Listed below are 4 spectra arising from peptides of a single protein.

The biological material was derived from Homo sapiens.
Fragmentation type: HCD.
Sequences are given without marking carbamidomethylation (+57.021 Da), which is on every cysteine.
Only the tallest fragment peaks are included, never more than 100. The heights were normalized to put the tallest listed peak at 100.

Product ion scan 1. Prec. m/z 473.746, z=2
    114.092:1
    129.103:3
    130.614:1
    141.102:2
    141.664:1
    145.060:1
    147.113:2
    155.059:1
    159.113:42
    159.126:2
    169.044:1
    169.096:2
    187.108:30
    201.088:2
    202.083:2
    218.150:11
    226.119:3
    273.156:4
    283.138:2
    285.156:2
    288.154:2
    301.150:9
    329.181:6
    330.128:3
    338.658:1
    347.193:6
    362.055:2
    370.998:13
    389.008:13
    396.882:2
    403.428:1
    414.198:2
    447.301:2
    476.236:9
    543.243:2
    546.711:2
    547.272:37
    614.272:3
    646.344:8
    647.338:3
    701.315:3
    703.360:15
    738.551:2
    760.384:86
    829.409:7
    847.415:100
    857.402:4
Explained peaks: 147.113: y1 | 218.150: y2 | 347.193: y3 | 476.236: y4 | 547.272: y5 | 646.344: y6 | 703.360: y7 | 760.384: y8 | 847.415: y9 | 187.108: b2 | 301.150: b4 | 129.103: y1-18 | 329.181: y3-18 | 829.409: y9-18 | 169.096: b2-18 | 226.119: b3-18 | 283.138: b4-18 | 159.113: a2 | 273.156: a4 | 145.060: SG internal | 201.088: AE internal | 202.083: SGG internal | 285.156: GGVA internal | 330.128: AEE internal
Likeliest peptide: VSGGVAEEAK [very strong, 99%]

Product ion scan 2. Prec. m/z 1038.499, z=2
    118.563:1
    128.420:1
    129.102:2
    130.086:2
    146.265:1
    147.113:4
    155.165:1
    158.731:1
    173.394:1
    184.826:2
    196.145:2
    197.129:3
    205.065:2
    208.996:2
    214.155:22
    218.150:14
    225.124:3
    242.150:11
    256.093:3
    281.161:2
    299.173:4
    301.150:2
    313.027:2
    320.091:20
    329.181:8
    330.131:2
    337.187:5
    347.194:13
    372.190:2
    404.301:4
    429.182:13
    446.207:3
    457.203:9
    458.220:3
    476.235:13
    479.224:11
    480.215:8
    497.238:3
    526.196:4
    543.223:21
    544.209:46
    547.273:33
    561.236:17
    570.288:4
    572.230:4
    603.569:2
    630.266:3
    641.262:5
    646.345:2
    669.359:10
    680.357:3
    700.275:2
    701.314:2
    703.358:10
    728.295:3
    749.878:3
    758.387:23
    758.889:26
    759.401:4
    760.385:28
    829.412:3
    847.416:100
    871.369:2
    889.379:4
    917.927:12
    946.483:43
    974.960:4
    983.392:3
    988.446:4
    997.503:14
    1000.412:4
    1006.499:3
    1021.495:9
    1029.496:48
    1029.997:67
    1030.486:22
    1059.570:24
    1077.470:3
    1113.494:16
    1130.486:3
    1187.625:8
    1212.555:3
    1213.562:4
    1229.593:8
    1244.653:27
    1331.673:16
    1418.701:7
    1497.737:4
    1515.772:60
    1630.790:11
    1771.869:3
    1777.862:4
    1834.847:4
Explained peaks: 147.113: y1 | 218.150: y2 | 347.194: y3 | 476.235: y4 | 547.273: y5 | 646.345: y6 | 703.358: y7 | 760.385: y8 | 847.416: y9 | 946.483: y10 | 1059.570: y11 | 1187.625: y12 | 1244.653: y13 | 1331.673: y14 | 1418.701: y15 | 1515.772: y16 | 758.387: y16(2+) | 1630.790: y17 | 1834.847: y19 | 917.927: y19(2+) | 242.150: b2 | 299.173: b3 | 446.207: b4 | 561.236: b5 | 889.379: b9 | 1229.593: b12 | 129.102: y1-18 | 130.086: y1-17 | 329.181: y3-18 | 458.220: y4-18 | 829.412: y9-18 | 1497.737: y16-18 | 749.878: y16-17(2+) | 225.124: b2-17 | 281.161: b3-18 | 429.182: b4-17 | 497.238: b5-64 | 543.223: b5-18 | 544.209: b5-17 | 641.262: b6-17 | 728.295: b7-17 | 871.369: b9-18 | 1000.412: b10-17 | 1113.494: b11-17 | 1212.555: b12-17 | 214.155: a2 | 1006.499: prec-64(2+) | 1029.496: prec-18(2+) | 1029.997: prec-17(2+) | 205.065: GM(+15.99) internal | 301.150: VSGG internal | 320.091: GM(+15.99)D internal | 330.131: AEE internal | 457.203: PSSGQ internal | 570.288: PSSGQL internal | 758.889: y16(2+)+i | 1213.562: b12-17+i
Likeliest peptide: QIGM(+15.99)DPSSGQLVSGGVAEEAK [very strong, 99%]

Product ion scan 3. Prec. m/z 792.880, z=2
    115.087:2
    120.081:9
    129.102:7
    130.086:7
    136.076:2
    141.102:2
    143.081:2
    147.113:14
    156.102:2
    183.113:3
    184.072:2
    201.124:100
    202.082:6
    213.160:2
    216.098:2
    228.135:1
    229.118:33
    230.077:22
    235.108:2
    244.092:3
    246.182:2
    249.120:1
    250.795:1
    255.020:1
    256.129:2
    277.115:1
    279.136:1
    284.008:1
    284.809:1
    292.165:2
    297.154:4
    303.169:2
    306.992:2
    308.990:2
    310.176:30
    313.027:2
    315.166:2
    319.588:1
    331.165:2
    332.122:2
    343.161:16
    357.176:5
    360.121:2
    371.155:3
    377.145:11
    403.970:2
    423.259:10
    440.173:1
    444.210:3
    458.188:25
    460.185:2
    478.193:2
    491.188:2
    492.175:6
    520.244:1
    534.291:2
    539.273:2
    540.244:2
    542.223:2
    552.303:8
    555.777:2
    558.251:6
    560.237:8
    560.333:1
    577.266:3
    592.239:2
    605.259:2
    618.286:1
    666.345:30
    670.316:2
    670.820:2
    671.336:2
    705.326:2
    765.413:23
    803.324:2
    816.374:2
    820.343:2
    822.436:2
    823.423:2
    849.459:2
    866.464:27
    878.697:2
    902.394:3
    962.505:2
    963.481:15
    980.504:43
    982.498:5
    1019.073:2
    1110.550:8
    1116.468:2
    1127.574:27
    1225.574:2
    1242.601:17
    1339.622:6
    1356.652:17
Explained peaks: 147.113: y1 | 310.176: y2 | 423.259: y3 | 552.303: y4 | 666.345: y5 | 765.413: y6 | 866.464: y7 | 980.504: y8 | 1127.574: y9 | 1242.601: y10 | 1356.652: y11 | 229.118: b2 | 343.161: b3 | 458.188: b4 | 605.259: b5 | 820.343: b7 | 129.102: y1-18 | 130.086: y1-17 | 292.165: y2-18 | 534.291: y4-18 | 963.481: y8-17 | 1110.550: y9-17 | 555.777: y9-17(2+) | 1225.574: y10-17 | 1339.622: y11-17 | 670.316: y11-17(2+) | 440.173: b4-18 | 803.324: b7-17 | 902.394: b8-17 | 201.124: a2 | 315.166: a3 | 577.266: a5 | 202.082: ND-28 internal | 216.098: NT internal | 228.135: IN internal | 230.077: ND internal | 244.092: NE internal | 357.176: NEI internal | 377.145: NDF internal | 444.210: TVNE internal | 478.193: DFNT internal | 491.188: NDFN internal | 520.244: NEIY internal | 120.081: Imm-F | 136.076: Imm-Y | 670.820: y11-17(2+)+i
Likeliest peptide: DINDFNTVNEIYK [very strong, 99%]

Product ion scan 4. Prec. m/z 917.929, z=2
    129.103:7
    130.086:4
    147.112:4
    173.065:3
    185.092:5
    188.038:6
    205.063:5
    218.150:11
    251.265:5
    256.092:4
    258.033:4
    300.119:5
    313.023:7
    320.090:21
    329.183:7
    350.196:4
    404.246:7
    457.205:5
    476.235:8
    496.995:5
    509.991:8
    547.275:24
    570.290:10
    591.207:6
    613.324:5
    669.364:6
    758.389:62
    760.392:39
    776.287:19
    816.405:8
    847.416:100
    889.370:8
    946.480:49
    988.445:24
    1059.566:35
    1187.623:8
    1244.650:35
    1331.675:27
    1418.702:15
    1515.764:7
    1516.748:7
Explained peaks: 147.112: y1 | 218.150: y2 | 476.235: y4 | 547.275: y5 | 760.392: y8 | 847.416: y9 | 946.480: y10 | 1059.566: y11 | 1187.623: y12 | 1244.650: y13 | 1331.675: y14 | 1418.702: y15 | 1515.764: y16 | 758.389: y16(2+) | 205.063: b2 | 320.090: b3 | 591.207: b6 | 776.287: b8 | 889.370: b9 | 988.445: b10 | 129.103: y1-18 | 130.086: y1-17 | 329.183: y3-18 | 256.092: b3-64 | 185.092: PS internal | 300.119: DPS internal | 457.205: PSSGQ internal | 570.290: PSSGQL internal
Likeliest peptide: GM(+15.99)DPSSGQLVSGGVAEEAK [very strong, 99%]

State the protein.
2-iminobutanoate/2-iminopropanoate deaminase (RIDA, P52758).

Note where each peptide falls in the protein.
QIGMDPSSGQLVSGGVAEEAK (36-56), GMDPSSGQLVSGGVAEEAK (38-56), VSGGVAEEAK (47-56), DINDFNTVNEIYK (85-97).

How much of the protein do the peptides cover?
34 of the 137 residues, or 25%.